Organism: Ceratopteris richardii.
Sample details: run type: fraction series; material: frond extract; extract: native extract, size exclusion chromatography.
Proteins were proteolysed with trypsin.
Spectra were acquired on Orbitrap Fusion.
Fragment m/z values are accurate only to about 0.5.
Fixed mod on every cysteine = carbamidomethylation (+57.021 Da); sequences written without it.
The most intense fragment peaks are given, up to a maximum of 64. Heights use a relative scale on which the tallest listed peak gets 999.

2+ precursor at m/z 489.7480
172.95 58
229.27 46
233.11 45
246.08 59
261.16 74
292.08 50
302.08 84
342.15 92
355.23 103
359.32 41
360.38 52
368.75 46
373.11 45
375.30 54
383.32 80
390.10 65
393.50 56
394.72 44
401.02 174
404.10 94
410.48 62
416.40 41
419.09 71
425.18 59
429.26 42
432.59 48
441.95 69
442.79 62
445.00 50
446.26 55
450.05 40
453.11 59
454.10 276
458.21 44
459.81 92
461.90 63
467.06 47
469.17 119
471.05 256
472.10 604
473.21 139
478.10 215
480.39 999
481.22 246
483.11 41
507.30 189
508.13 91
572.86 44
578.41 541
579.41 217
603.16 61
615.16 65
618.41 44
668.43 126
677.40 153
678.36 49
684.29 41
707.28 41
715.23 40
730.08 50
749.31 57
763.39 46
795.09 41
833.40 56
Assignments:
246.08	y2 +VK
360.38	y3 +N
507.30	y4 +F
578.41	y5 +A
677.40	y6 +V
404.10	y7^2+ +E
172.95	b2 +GD
302.08	b3 +E
401.02	b4 +V
472.10	b5 +A
342.15	y3-H2O
454.10	b5-H2O
715.23	b7-H2O
480.39	p-H2O^2+
473.21	b5 isotope
579.41	y5 isotope
678.36	y6 isotope
Rank 1: GDEVAFNVK
ID confidence: secure
Formula: C43H67N11O15 | Theoretical neutral mass: 977.4818 Da | Precursor mass error: -0.4 ppm | Backbone bonds with an ion: 6 of 8 | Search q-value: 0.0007 | Source protein: NADP-dependent oxidoreductase domain-containing protein (KP509_31G057400, A0A8T2R0D1) | Position in protein: 139-147 | Precursor neutral mass: 977.481 Da | Stretches of unproven order: G1-D2, V8-K9